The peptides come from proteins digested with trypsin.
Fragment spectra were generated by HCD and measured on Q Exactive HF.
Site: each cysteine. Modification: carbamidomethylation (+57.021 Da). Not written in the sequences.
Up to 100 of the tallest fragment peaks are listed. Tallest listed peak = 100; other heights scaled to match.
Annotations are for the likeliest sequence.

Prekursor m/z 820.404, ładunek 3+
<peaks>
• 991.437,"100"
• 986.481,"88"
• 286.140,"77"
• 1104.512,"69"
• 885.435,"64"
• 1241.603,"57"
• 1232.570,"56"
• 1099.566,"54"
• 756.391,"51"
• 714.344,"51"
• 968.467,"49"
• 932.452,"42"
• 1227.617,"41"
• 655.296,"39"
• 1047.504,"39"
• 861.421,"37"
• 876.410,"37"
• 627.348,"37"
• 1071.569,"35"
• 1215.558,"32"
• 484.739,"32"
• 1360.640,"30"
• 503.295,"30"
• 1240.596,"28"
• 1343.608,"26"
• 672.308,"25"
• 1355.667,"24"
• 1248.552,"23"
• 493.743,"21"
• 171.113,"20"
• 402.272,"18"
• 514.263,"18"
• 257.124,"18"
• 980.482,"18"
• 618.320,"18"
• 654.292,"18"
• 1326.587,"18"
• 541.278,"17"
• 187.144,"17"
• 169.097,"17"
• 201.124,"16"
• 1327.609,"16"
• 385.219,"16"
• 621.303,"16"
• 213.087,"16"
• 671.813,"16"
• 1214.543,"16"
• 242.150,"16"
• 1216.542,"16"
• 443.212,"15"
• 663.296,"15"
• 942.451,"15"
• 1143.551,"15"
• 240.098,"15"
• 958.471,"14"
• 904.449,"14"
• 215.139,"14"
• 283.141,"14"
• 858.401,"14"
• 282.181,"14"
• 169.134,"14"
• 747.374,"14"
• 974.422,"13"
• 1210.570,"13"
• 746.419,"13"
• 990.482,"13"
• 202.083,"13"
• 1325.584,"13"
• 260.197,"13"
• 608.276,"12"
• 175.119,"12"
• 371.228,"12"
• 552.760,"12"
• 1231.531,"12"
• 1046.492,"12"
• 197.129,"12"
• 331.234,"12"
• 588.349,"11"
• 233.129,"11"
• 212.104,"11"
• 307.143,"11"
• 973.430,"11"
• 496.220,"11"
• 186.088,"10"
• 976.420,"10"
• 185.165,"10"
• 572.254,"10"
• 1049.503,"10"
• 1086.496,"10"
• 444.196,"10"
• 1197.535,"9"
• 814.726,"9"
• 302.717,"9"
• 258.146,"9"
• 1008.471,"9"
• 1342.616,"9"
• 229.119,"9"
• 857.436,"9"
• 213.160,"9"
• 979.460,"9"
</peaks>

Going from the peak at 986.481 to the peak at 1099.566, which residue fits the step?
The spacing comes out at 113.085. That corresponds to leucine or isoleucine (L/I), residue mass 113.084.

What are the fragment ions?
187.144 internal TI-CO, 197.129 internal TI-H2O, 201.124 internal ID-CO, 215.139 internal TI, 229.119 internal ID, 242.150 internal IQ, 257.124 internal QQ, 258.146 y2-H2O, 385.219 b3, 443.212 b7(2+), 484.739 b8-H2O(2+), 493.743 b8(2+), 496.220 y8(2+), 503.295 y4, 514.263 b4, 541.278 b9-H2O(2+), 552.760 y9(2+), 608.276 y10-NH3(2+), 618.320 y5, 627.348 b5, 671.813 y11-H2O(2+), 672.308 y11-NH3(2+), 747.374 y6, 756.391 b6, 814.726 precursor-NH3(3+), 857.436 a7, 858.401 y7-H2O, 876.410 y7, 885.435 b7, 968.467 b8-H2O, 973.430 y8-H2O, 974.422 y8-NH3, 986.481 b8, 991.437 y8, 1071.569 a9, 1086.496 y9-H2O, 1099.566 b9, 1104.512 y9, 1143.551 y19-NH3(2+), 1215.558 y10-NH3, 1227.617 b10, 1232.570 y10, 1342.616 y11-H2O, 1343.608 y11-NH3, 1355.667 b11, 1360.640 y11

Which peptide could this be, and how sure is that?
RIDELEETIQQIDEEDRAEK [99%]
Probably mixed in: IREAEDFANSDYGEDSAWAALK, charge 3, m/z 820.05; its peaks: 260.197 y2, 331.234 y3, 402.272 y4, 588.349 y5, 714.344 b6, 746.419 y7, 932.452 b8, 1046.492 b9, 1210.570 y11, 1248.552 b11